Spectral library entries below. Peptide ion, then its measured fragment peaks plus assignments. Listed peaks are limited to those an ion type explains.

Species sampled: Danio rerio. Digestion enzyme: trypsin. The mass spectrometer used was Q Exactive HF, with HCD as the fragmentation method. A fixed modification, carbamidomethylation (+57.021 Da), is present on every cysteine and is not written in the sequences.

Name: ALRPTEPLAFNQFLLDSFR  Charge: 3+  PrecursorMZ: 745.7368
(120.08 100) Imm-F
(175.12 16) y1
(367.20 16) y6-NH3²⁺
(374.21 31) b7-H2O²⁺
(383.22 13) b7²⁺
(409.22 23) y3
(524.25 17) y4
(620.31 13) y5-NH3
(637.33 32) y5
(668.38 28) b6
(733.39 15) y6-NH3
(750.42 41) y6
(878.51 17) b8
(897.49 42) y7
(949.55 44) b9
(1025.54 14) y8
(1026.54 14) y8 13C
(1096.61 13) b10
(1139.60 16) y9
Confidence: almost certain, 99%